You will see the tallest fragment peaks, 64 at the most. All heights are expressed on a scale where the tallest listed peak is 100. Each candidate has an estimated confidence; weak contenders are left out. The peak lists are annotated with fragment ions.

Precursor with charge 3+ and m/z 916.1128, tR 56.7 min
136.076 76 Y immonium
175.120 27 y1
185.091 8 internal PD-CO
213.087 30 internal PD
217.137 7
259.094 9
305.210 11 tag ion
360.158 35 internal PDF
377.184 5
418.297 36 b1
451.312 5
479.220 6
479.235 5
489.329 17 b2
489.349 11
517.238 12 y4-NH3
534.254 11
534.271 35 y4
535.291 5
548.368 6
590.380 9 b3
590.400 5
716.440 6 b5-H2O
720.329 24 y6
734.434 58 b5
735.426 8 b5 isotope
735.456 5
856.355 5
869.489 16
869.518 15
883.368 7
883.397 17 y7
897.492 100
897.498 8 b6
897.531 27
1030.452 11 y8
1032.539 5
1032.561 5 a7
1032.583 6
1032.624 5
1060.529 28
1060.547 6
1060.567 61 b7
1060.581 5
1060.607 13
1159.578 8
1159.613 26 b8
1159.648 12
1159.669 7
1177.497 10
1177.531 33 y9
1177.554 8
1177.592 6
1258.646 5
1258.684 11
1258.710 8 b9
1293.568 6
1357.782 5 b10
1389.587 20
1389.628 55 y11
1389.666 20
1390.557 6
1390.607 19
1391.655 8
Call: [iTRAQ8plex]-IATSGYYVVVPDFFYGEPFDR, probability 99%
Mods: an iTRAQ 8-plex tag on the N-terminus; Chemical formula: C125[13C]7H184N27[15N]O36; Backbone bonds with an ion: 15 of 20; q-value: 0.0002; Protein match: Dienelactone hydrolase domain-containing protein (Ahy_B01g055833, A0A445AXA6); Protein positions: 70-90; Observed mass: 2745.317 Da; Residues whose order the peaks leave open: S4-G5, P11-D12, G16-E17, P18-D20

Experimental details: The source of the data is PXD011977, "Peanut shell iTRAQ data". Sample from Arachis hypogaea. Sample details: run type: fraction series; material: shell; extract: high-pH reversed-phase peptide fraction; itraq channels: mixed treatment conditions. Proteins were cut into peptides with trypsin. The mass spectrometer was TripleTOF 5600.